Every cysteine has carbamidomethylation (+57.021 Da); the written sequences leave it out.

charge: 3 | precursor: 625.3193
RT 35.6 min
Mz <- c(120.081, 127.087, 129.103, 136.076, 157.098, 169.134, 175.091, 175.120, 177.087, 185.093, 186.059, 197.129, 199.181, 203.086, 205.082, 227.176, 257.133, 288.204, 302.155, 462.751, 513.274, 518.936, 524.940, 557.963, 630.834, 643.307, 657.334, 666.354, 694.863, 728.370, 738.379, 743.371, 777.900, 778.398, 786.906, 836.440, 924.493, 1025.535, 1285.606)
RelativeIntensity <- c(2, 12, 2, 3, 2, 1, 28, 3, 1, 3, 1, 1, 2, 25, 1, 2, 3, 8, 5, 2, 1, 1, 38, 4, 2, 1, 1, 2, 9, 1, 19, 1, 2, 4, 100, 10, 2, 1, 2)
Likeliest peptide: AMVPSGASTGEREALELR
Match confidence: fairly high
Formula: C77H132N24O28S
Monoisotopic mass: 1872.9364 Da
Measured neutral mass: 1872.936 Da
Peak labels: int. PS-CO = 157.098, int. VP-CO = 169.134, a2 = 175.091, y1 = 175.120, int. PS = 185.093, int. VP = 197.129, b2 = 203.086, y2 = 288.204, b3 = 302.155, y15+++ = 524.940, y16+++ = 557.963, y11++ = 630.834, y12++ = 666.354, y13++ = 694.863, y14++ = 738.379, y15-H2O++ = 777.900, y15-NH3++ = 778.398, y15++ = 786.906, y16++ = 836.440

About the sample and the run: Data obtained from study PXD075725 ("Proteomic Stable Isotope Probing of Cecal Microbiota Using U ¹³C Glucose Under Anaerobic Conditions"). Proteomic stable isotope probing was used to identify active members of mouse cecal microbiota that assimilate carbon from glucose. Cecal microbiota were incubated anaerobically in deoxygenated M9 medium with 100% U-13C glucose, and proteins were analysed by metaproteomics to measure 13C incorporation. Conditions of this sample: organism: mouse cecal microbiota; treatment: 100% U-13C glucose labelling; medium: deoxygenated M9 medium with 0.3 g/L sodium thioglycolate; setting: anaerobic incubation. Peptides were generated by digestion with trypsin. MS2 spectra: HCD, acquired on Orbitrap Fusion Lumos.